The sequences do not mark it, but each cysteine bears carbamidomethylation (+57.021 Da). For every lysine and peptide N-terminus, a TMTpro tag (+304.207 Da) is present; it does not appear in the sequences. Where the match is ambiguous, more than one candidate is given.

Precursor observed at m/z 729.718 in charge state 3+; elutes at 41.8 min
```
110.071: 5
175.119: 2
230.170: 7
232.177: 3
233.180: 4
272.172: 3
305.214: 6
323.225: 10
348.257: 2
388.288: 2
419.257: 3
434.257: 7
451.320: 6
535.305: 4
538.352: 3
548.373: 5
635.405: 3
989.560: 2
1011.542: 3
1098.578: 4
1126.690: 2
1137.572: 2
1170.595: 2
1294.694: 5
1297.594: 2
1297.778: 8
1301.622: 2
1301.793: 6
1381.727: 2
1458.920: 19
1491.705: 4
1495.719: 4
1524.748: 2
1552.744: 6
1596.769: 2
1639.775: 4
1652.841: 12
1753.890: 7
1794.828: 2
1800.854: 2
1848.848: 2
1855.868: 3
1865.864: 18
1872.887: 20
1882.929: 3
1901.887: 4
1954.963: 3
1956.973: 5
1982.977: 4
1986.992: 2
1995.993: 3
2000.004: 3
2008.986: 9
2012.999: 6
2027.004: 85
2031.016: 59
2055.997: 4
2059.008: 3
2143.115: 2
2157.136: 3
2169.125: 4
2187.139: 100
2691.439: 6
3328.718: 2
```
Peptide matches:
  ETPSSSPVSPQESPK with a sodium ion in place of a proton (+21.982 Da); the site is not settled: possible
Peak annotations: 305.21 -> tag ion, 434.26 -> b1, 451.32 -> y1, 535.31 -> b2, 548.37 -> y2, 635.41 -> y3, 1011.54 -> y6, 1098.58 -> y7, 1294.69 -> y9, 1381.73 -> y10, 1524.75 -> a12, 1552.74 -> b12, 1639.78 -> b13, 1652.84 -> y13, 1753.89 -> y14, 2187.14 -> parent

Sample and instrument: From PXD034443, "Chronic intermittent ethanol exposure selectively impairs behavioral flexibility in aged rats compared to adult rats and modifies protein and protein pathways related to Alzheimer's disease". The biological material was derived from Rattus norvegicus. Experimental condition: material: hippocampus; time: aged (70 weeks old at start); tmt mix: ethanol gavage and water gavage rats; fraction: 17. Proteins were digested with trypsin. The peptides were measured on Q Exactive HF.